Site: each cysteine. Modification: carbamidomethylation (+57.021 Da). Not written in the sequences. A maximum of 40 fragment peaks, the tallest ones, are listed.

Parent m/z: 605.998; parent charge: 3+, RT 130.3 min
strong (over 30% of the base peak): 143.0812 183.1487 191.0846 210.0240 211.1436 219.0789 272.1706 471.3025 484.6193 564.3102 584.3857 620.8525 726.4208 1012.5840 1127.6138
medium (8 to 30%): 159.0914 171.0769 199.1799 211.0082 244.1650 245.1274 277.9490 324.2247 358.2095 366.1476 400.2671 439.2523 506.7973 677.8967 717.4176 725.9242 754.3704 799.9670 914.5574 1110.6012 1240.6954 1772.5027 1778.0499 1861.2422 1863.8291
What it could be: {"SMFPLIN[+0.9840]SNNLLAKPR": 0.99}
Molecular formula: C81H134N22O23S
Share of listed intensity explained: 68%
Backbone bonds with an ion: 9 of 15
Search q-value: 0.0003
Measured neutral mass: 1814.972 Da
Stretches of unproven order: S1-M2, P4-L5, S8-L11, P15-R16
Interpreted peaks:
183.15  int. PL-CO
191.08  a2
211.14  int. PL
219.08  b2
245.13  int. FP
272.17  y2
324.22  int. PLI
358.21  int. FPL
366.15  b3
400.27  y3
439.25  int. PLIN[+0.9840]
471.30  y4
506.80  y9++
564.31  y10++
584.39  y5
620.85  y11++
725.92  y13++
1012.58  y9
1127.61  y10
1240.70  y11

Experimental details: The study covers Leishmania tarentolae and Trypanosoma cruzi cruzi. The proteins underwent trypsin digestion. Acquisition instrument: Q Exactive.